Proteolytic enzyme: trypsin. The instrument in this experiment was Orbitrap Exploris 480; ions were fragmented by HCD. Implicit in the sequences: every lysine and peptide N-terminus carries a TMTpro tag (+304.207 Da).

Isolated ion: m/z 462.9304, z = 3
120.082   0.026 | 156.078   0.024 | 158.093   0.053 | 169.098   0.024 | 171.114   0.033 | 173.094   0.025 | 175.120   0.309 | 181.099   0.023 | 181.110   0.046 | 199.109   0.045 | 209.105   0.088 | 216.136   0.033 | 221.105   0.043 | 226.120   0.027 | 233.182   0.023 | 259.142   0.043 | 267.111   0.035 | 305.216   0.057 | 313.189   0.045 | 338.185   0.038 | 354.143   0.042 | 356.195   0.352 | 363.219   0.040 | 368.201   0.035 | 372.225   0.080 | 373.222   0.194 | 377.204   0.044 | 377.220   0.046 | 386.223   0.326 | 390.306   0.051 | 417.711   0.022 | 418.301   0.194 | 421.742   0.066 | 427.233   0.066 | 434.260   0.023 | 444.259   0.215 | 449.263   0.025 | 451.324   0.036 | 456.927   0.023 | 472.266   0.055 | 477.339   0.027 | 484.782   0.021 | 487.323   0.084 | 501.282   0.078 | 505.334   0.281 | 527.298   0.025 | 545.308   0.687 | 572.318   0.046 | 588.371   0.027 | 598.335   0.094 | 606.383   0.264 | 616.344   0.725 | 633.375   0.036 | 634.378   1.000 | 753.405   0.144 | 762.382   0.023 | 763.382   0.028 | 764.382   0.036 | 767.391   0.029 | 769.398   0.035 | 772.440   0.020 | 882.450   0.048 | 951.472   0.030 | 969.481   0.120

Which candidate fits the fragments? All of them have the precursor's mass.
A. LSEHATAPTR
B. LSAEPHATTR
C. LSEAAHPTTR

A, sequence LSEHATAPTR. Match counts for b and y ions: 15 for A, 6 for B and 9 for C.

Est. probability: 0.99
Fragment assignments: 158.093 (y_1-NH3+) | 169.098 (int. AP) | 171.114 (int. PT-CO) | 173.094 (int. AT) | 175.120 (y_1+) | 181.099 (int. PT-H2O) | 181.110 (int. HA-CO) | 199.109 (int. PT) | 209.105 (int. HA) | 259.142 (y_2-NH3+) | 267.111 (int. EH) | 305.216 (whole tag) | 354.143 (int. SEH) | 356.195 (y_3-NH3+) | 368.201 (y_7-H2O++) | 373.222 (y_3+) | 377.204 (y_7++) | 377.220 (b_4-H2O++) | 386.223 (b_4++) | 390.306 (a_1+) | 418.301 (b_1+) | 421.742 (b_5++) | 427.233 (y_4-NH3+) | 444.259 (y_4+) | 456.927 (precursor-H2O+++) | 472.266 (b_6++) | 477.339 (a_2+) | 487.323 (b_2-H2O+) | 505.334 (b_2+) | 527.298 (y_5-H2O+) | 545.308 (y_5+) | 598.335 (y_6-H2O+) | 606.383 (a_3+) | 616.344 (y_6+) | 634.378 (b_3+) | 753.405 (y_7+) | 882.450 (y_8+) | 951.472 (y_9-H2O+) | 969.481 (y_9+)